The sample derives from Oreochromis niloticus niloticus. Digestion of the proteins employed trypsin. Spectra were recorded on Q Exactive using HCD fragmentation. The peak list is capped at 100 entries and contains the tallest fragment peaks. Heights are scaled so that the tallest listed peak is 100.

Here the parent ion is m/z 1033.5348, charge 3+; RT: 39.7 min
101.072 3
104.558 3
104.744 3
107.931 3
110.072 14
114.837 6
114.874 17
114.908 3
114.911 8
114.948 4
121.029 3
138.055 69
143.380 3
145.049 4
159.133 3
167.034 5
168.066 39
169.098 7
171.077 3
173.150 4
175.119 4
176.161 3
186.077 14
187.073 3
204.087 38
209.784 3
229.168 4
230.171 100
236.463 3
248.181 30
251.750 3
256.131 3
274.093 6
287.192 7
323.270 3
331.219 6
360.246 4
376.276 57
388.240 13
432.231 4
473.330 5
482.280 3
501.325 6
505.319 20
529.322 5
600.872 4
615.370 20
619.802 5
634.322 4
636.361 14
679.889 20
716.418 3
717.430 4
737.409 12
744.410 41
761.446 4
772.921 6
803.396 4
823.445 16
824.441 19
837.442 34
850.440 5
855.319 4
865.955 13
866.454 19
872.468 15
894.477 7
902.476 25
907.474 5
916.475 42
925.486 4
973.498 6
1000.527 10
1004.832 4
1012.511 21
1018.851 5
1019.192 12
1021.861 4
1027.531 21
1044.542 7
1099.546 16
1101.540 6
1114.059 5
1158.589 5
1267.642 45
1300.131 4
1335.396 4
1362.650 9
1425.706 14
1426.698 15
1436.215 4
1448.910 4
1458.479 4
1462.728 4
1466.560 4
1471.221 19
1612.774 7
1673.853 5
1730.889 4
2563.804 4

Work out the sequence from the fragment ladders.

With m/z 1033.5348 and charge 3+, the precursor has a neutral mass of 3097.583 Da.

The y ions, taken from the C-terminus, build up from water plus a proton (19.018):
y1 376.276: +357.258 = K(+229.16)
y2 505.319: +129.043 = E
y3 636.361: +131.042 = M
y4 737.409: +101.048 = T
y5 824.441: +87.032 = S
y6 925.486: +101.045 = T
y7 1012.511: +87.025 = S
y8 1099.546: +87.035 = S
y10 1267.642: +168.096 = tentatively A + P, order unknown
y12 1425.706: +158.064 = tentatively A + S, or G + T, order unknown
Last y -> MH+ (whole peptide): 1672.88 = an open gap

Series: b; read from: N-terminus; start: a proton (1.007):
b1 287.192: +286.185 = G with the terminal +229.16
b2 388.240: +101.048 = T
b3 501.325: +113.085 = L/I
b4 615.370: +114.045 = N
b5 744.410: +129.040 = E
b6 872.468: +128.058 = Q
b(n) 1730.889: +858.421 = an open gap

The complement of y 1425.706 lies 801.42 from b 872.468: an open gap
The complement of y 1425.706 lies 57.00 from b 1730.889: G
The complement of y 1267.642 lies 101.07 from b 1730.889: T

Putting the steps together: [TMT6plex]-GTLNEQ{801.42}GT{168.096}SSTSTMEK[TMT6plex]. This is not a full sequence. L = Leu or Ile.

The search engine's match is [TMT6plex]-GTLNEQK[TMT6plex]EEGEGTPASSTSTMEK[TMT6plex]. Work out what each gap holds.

Gap 801.42 -> K[TMT6plex]EEGE (801.407)
Gap 168.096 -> PA (168.090)
Whole peptide: calculated 3097.569 Da, measured 3097.583.

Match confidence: very strong
Fragment ions: y(1) +K[TMT6plex] = 376.276 | y(2) +E = 505.319 | y(3) +M = 636.361 | y(4) +T = 737.409 | y(5) +S = 824.441 | y(6) +T = 925.486 | y(7) +S = 1012.511 | y(8) +S = 1099.546 | y(10) +PA = 1267.642 | y(10)++ = 634.322 | y(12) +GT = 1425.706 | y(17)++ = 1114.059 | b(1) +[TMT6plex]-G = 287.192 | b(2) +T = 388.240 | b(3) +L = 501.325 | b(4) +N = 615.370 | b(5) +E = 744.410 | b(6) +Q = 872.468 | b(8)++ +K[TMT6plex]E = 679.889 | b(10)++ +EG = 772.921 | b(11)++ +E = 837.442 | b(12) +G = 1730.889 | b(12)++ = 865.955 | b(13)++ +T = 916.475 | b(15)++ +PA = 1000.527 | y(6)-H2O = 907.474 | a(2) = 360.246 | a(3) = 473.330 | a(5) = 716.418 | precursor-H2O+++ = 1027.531 | internal-PA = 169.098 | internal-EG = 187.073 | internal-GTP = 256.131 | immonium Q = 101.072 | cleaved tag = 230.171 | b(12)++ 13C = 866.454 | y(12) 13C = 1426.698